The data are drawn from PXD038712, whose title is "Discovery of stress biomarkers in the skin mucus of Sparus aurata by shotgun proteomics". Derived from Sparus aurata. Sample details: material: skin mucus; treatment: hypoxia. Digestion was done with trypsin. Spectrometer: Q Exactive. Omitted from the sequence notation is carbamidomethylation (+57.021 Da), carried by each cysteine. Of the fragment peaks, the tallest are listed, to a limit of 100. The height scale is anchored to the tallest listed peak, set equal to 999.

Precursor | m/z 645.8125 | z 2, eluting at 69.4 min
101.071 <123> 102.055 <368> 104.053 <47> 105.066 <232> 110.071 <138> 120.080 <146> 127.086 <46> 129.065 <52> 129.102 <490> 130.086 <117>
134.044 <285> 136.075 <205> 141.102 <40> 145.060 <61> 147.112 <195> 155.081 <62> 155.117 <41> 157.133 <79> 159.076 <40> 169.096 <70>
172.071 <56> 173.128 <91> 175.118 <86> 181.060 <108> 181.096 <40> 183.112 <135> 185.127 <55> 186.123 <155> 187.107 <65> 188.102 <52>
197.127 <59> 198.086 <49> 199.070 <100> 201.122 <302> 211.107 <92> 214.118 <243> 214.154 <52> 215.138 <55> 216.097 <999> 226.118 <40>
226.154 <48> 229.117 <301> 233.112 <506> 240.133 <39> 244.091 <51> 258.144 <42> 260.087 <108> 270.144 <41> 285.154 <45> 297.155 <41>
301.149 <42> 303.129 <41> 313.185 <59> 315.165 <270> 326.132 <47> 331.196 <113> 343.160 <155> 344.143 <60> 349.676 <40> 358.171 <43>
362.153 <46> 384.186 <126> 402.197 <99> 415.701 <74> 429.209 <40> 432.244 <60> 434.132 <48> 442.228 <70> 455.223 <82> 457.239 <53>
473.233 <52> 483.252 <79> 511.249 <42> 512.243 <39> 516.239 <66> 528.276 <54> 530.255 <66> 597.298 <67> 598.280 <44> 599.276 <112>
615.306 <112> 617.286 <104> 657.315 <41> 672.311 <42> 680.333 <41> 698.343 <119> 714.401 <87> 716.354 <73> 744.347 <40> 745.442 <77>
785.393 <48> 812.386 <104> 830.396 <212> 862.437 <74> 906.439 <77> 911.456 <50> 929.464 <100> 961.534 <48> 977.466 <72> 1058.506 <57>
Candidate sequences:
1) SQVSAGSVNVEVD (near certain, 99%)
Modified residues: none
Chemical formula: C52H87N15O23
Matched intensity: 45%
Backbone bonds with an ion: 11 of 12
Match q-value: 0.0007
Source protein: Keratin 97 (LOC115578798, A0A671TRP5)
Neutral mass: 1289.610 Da
Specificity: one end was not made by the enzyme
Order not fixed by the main ion series: S1-Q2
Assignments: 216.097 [b2], 233.112 [y2], 102.055 [imm(E)], 134.044 [y1], 315.165 [b3], 830.396 [b9], 343.160 [int(NVE)], 384.186 [b4-H2O], 101.071 [imm(Q)], 698.343 [b8-H2O], 599.276 [b7-H2O], 812.386 [b9-H2O], 617.286 [b7], 199.070 [b2-NH3], 929.464 [b10], 402.197 [b4], 455.223 [b5-H2O], 716.354 [b8], 442.228 [int(VNVE)], 530.255 [b6], 344.143 [y3-H2O], 313.185 [int(VNV)], 1058.506 [b11], 188.102 [a2], 473.233 [b5], 911.456 [b10-H2O], 198.086 [b2-H2O], 362.153 [y3], 358.171 [int(GSVN)], 301.149 [int(SVN)], 258.144 [int(VSA)], 303.129 [int(SAGS)], 297.155 [b3-H2O], 240.133 [int(VSA-H2O)], 512.243 [b6-H2O]